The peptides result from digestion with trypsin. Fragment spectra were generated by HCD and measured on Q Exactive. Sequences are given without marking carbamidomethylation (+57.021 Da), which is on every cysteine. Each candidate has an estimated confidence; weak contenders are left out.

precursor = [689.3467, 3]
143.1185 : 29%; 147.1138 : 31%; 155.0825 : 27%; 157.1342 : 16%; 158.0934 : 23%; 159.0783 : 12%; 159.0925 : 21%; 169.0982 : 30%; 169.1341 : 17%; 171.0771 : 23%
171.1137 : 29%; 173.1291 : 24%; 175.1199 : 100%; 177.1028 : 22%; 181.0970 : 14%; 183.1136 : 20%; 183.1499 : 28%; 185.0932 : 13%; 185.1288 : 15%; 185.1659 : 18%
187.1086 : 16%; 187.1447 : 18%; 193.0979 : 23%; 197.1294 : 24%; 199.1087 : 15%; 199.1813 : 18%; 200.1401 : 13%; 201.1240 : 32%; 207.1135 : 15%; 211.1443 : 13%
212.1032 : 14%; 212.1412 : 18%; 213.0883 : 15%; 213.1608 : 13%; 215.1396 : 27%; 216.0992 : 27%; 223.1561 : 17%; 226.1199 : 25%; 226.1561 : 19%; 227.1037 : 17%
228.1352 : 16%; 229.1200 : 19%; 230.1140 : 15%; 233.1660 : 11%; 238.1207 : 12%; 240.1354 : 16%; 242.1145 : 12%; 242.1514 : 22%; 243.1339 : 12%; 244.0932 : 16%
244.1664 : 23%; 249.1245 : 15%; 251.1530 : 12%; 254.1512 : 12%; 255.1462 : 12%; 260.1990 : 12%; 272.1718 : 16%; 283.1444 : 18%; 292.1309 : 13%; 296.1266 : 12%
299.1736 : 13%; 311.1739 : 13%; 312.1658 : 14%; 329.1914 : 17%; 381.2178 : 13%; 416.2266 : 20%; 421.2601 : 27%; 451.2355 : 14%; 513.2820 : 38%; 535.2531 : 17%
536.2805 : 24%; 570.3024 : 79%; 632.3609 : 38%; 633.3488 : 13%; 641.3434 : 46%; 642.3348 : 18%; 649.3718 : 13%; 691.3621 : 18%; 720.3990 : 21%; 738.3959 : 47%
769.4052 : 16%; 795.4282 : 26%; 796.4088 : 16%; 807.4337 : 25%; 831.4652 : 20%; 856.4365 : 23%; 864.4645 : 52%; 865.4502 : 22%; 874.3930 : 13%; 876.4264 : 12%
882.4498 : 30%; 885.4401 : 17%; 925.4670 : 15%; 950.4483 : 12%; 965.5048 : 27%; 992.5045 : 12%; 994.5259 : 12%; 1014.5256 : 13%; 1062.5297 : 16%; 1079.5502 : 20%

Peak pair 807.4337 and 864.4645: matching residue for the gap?
gap=57.0308; residue=glycine (G); residue mass=57.0215

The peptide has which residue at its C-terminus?
Arginine, symbol R.

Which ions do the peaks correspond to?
{"175.12": "y1 +R", "421.26": "y3 +FV", "536.28": "y4 +D", "649.37": "y5 +L", "720.40": "y6 +A", "807.43": "y7 +S", "864.46": "y8 +G", "965.50": "y9 +T", "1079.55": "y10 +N", "874.39": "b8", "158.09": "y1-NH3", "1062.53": "y10-NH3", "212.14": "b2-CH4SO"}

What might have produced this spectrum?
#1 M[+15.9949]KPM[+15.9949]EGPALNTGSALDFVR | near certain

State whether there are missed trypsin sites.
No site was missed.

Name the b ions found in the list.
b8.